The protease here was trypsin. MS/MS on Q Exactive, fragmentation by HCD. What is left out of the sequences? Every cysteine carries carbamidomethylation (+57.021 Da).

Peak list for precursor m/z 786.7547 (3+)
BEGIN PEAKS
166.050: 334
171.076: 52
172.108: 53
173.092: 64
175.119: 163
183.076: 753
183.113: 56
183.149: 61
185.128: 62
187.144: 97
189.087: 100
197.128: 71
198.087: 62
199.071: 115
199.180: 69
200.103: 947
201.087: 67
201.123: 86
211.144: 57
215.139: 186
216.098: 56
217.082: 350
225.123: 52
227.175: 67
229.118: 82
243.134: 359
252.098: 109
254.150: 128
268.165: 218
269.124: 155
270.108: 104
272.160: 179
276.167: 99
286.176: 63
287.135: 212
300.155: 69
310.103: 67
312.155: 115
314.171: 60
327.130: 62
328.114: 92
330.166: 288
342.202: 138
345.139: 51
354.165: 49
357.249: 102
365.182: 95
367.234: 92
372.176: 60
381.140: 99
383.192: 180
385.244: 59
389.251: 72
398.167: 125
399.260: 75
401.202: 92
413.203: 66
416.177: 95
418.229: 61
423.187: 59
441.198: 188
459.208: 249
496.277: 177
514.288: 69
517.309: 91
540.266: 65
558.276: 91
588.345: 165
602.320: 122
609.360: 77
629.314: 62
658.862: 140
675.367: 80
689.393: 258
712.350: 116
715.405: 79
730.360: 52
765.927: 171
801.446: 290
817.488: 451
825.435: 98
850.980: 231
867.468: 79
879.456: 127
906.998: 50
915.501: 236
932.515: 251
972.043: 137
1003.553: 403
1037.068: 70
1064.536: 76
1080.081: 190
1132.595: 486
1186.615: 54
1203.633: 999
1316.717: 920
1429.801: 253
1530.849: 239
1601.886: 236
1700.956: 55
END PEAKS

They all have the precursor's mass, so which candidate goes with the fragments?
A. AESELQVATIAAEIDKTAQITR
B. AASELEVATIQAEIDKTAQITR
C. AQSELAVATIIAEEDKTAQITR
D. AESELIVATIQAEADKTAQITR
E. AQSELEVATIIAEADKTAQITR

Answer: E, AQSELEVATIIAEADKTAQITR.

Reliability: almost certain
Fragment matches: 1203.633: y11; 200.103: b2; 1316.717: y12; 183.076: b2-NH3; 1132.595: y10; 817.488: y7; 1003.553: y9; 243.134: internal EL; 217.082: internal SE; 801.446: y15²⁺; 330.166: internal SEL; 689.393: y6; 1429.801: y13; 932.515: y8; 459.208: internal SELE; 1530.849: y14; 1601.886: y15; 915.501: y17²⁺; 850.980: y16²⁺; 268.165: internal ATI-H2O; 287.135: b3; 1080.081: y20²⁺; 215.139: internal TI; 272.160: internal VAT; 765.927: y14²⁺; 588.345: y5; 175.119: y1; 269.124: b3-H2O; 658.862: y12²⁺; 342.202: internal LEV; 972.043: y18²⁺; 254.150: internal VAT-H2O; 398.167: b4-H2O; 602.320: y11²⁺; 312.155: internal SEL-H2O; 199.071: internal SE-H2O; 270.108: b3-NH3; 189.087: internal SE-CO; 276.167: y2; 187.144: internal TI-CO; 416.177: b4; 401.202: internal EVAT; 517.309: y4; 201.123: internal EV-CO; 229.118: internal EV; 715.405: y13²⁺; 399.260: internal ATII; 389.251: y3; 197.128: internal TI-H2O; 199.180: internal II-CO; 300.155: internal EVA; 227.175: internal II; 201.087: internal AE; 173.092: internal AT; 286.176: internal ATI; 185.128: internal IA; 198.087: internal QS-H2O; 327.130: internal QSE-H2O; 372.176: internal ELE; 314.171: internal IAE; 385.244: internal VATI; 216.098: internal QS; 1700.956: y16; 1186.615: y11-NH3; 172.108: a2; 225.123: internal EL-H2O; 345.139: internal QSE; 354.165: internal ELE-H2O